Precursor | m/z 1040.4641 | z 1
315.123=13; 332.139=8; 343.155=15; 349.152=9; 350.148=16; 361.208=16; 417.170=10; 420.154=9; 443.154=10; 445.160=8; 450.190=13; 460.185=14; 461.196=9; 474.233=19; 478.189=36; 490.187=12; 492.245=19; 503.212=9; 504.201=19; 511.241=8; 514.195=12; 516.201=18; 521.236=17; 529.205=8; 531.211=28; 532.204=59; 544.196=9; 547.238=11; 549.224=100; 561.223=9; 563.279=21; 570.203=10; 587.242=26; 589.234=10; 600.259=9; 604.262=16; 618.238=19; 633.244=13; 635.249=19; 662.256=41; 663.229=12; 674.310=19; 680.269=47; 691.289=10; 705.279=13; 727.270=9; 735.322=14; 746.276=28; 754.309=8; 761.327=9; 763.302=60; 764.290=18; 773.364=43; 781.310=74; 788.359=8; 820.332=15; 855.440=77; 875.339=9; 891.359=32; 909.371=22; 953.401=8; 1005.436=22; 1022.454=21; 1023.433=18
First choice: SFNEAMTQI (99%)
Calculated mass: 1039.4644 Da
Mass error: -7.3 ppm
Bond coverage: 6 of 8
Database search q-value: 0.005
Source protein: Kinesin-like protein KIF2C (KIF2C, Q99661)
Organism: Homo sapiens
Peak assignments:
315.12 int NEA
349.15 b3
361.21 y3
450.19 a4
460.19 b4-18
461.20 b4-18+i
474.23 y4-18
478.19 b4
492.25 y4
521.24 a5
531.21 b5-18
532.20 b5-17
549.22 b5
563.28 y5
662.26 b6-18
663.23 b6-17
674.31 y6-18
680.27 b6
763.30 b7-18
764.29 b7-17
781.31 b7
788.36 y7-18
891.36 b8-18
909.37 b8
1022.45 prec-18
1023.43 prec-17

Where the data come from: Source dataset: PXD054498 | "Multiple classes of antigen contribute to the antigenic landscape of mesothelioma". Organism(s): Homo sapiens. Which protease was used? None; the peptides were measured undigested. For these measurements the instrument was Bruker Daltonics timsTOF series.